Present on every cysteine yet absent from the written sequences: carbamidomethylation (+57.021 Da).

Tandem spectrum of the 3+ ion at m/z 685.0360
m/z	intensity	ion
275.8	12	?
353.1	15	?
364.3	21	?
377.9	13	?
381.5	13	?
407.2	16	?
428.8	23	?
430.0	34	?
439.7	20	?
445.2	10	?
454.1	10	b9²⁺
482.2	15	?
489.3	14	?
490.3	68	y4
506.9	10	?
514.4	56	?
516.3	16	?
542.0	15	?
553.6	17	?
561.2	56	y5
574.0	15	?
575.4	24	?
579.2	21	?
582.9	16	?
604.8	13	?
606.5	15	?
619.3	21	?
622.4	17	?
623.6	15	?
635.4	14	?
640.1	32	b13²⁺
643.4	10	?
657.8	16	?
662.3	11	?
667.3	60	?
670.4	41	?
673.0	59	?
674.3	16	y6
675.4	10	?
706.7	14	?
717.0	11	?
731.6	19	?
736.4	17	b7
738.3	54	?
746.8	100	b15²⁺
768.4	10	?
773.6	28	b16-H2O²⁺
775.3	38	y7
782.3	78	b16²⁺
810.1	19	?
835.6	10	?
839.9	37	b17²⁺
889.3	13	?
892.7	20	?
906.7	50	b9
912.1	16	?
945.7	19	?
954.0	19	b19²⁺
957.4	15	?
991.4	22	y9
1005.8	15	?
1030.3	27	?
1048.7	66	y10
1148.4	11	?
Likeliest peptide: GVDHTILGIVGDTTLADVEK - very strong, 99%
Modifications: none
Elemental formula: C89H149N23O32
Calculated mass: 2052.0739 Da
Precursor error: +6.0 ppm
Bonds covered: 10 of 19

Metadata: The study covers Acetobacterium wieringae and Anaerotignum neopropionicum DSM 3847. Digest: trypsin. Instrument: LTQ Orbitrap; fragmentation: CID. The fragment scans are low resolution (about ±0.5 m/z).